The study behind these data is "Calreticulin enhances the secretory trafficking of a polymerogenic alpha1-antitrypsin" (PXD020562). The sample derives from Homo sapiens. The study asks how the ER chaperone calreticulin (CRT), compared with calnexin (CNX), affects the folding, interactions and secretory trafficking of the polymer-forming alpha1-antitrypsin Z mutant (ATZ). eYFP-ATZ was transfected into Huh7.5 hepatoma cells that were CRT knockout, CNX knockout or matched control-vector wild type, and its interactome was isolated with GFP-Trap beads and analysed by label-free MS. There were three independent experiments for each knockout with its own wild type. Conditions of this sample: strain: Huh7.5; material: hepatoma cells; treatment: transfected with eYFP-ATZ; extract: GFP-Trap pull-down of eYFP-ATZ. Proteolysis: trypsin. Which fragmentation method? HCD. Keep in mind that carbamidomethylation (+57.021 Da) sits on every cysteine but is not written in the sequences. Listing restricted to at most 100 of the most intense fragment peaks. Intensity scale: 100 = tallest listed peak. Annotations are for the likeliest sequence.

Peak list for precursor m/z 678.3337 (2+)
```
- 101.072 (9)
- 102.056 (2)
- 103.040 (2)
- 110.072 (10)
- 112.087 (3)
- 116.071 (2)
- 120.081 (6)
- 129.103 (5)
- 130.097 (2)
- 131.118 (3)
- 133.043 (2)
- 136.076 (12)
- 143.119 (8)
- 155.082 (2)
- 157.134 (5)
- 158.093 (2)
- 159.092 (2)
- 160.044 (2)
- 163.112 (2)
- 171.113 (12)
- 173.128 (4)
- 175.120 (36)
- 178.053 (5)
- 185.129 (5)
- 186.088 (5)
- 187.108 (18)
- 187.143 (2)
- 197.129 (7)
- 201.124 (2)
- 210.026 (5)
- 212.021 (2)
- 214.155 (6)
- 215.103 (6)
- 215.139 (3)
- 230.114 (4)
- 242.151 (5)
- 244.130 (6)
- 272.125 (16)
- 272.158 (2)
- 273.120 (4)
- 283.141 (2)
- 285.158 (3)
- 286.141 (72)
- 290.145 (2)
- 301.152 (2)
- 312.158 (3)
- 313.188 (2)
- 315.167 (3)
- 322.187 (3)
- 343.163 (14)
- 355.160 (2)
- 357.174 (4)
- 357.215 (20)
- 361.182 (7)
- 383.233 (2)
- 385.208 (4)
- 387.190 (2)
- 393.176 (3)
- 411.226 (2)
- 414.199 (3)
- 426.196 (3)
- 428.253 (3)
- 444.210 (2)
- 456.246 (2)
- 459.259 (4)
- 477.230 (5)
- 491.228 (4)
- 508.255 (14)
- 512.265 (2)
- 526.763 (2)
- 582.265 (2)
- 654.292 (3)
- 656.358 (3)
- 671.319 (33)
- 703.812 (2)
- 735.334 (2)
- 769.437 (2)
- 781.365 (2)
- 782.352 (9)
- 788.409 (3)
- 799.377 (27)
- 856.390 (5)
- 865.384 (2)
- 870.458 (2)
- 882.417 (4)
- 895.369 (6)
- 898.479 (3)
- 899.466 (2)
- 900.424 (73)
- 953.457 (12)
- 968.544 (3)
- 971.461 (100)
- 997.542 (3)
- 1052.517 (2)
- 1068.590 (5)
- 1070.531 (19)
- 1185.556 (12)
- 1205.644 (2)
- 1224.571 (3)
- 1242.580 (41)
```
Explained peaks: y1 +R 175.120; y2 +D 290.145; y3 +A 361.182; y4 +F 508.255; y5 +Y 671.319; y6 +Q 799.377; y7 +T 900.424; y8 +A 971.461; y9 +V 1070.531; y10 +D 1185.556; y11 +G 1242.580; b2 +IG 171.113; b3 +D 286.141; b4 +V 385.208; b5 +A 456.246; y1-17 158.093; y2-17 273.120; y4-17 491.228; y5-17 654.292; y6-18 781.365; y6-17 782.352; y7-18 882.417; y8-18 953.457; y8-18^2 477.230; y9-18 1052.517; y9-18^2 526.763; y11-18 1224.571; a2 143.119; a4 357.215; a5 428.253; internal-DV-28 187.108; internal-DV 215.103; internal-TQ 230.114; internal-GDV 272.125; internal-ATQ-18 283.141; internal-ATQ 301.152; internal-GDVA 343.163; internal-DVAT 387.190; internal-TQY 393.176; imm. Q 101.072; imm. R-17 112.087; imm. F 120.081; imm. Y 136.076
Peptide call: IGDVATQYFADR [99%]
PTMs: none | Precursor mass error: +0.8 ppm | Share of listed intensity explained: 77% | Bond coverage: 11 of 11 | Protein: T-complex protein 1 subunit eta (CCT7, Q99832) | Protein positions: 295-306 | Organism: Homo sapiens | Neutral mass: 1354.653 Da | Cleavage: one end was not made by the enzyme | Order not shown by the fragments: none